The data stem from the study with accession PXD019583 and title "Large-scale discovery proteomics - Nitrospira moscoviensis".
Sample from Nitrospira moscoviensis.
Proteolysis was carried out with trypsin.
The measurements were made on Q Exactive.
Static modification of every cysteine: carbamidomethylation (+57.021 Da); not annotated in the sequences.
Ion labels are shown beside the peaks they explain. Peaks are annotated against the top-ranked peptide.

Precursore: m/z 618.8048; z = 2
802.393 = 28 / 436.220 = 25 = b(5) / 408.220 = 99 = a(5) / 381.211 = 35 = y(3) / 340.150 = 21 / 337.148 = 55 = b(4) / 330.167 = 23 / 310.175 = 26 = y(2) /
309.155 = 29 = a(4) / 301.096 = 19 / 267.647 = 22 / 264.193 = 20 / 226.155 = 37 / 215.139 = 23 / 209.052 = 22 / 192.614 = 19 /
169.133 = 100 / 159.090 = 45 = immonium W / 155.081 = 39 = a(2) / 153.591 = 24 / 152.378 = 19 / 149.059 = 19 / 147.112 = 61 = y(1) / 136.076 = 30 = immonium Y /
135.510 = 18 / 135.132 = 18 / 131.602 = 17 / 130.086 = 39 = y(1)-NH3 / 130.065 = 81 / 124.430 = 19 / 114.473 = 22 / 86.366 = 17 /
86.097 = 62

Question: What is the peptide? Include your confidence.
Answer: [Gln->pyro-Glu]-QAGPVYAWAYK
Assignment confidence: 99%

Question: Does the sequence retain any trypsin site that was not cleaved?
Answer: No, none.

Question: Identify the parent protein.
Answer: AmmeMemoRadiSam system protein B (NITMOv2_3296, A0A0K2GFQ7), residues 172 to 182.

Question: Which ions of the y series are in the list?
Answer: y1, y2 and y3.